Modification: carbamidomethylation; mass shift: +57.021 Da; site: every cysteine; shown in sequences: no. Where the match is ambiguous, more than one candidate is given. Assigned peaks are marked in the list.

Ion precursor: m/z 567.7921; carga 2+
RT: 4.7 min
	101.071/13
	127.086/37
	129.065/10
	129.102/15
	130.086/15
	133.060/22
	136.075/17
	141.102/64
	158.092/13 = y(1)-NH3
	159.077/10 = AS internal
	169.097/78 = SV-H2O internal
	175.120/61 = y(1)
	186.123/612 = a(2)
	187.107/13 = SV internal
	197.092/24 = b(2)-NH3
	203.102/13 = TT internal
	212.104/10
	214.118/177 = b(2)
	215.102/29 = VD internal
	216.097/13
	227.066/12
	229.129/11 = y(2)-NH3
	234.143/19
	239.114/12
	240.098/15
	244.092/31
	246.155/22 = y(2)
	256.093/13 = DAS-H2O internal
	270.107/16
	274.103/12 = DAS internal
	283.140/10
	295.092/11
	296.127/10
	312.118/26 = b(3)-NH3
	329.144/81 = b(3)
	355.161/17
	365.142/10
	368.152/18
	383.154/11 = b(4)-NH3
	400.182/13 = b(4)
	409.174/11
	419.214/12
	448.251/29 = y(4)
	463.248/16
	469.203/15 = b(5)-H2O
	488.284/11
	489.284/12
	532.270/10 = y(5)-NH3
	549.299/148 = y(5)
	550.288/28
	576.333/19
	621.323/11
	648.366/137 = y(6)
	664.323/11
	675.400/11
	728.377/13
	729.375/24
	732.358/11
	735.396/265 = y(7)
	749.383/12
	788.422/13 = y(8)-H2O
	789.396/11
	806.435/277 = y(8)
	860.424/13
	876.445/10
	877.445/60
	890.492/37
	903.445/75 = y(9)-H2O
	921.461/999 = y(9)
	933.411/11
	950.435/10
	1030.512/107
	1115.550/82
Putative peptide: NVDASVTTTAR, near certain
PTMs: none
Matched intensity: 77%
Backbone bonds with an ion: 8 of 10
Observed mass: 1133.570 Da
Order not fixed by the main ion series: N1-V2

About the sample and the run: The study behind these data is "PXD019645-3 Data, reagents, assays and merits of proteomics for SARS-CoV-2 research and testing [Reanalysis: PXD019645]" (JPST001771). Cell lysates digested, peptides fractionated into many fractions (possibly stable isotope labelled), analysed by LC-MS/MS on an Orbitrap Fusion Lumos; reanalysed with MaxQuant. Experimental condition: material: cells. Proteins were cut into peptides with trypsin. Run on Orbitrap Fusion Lumos.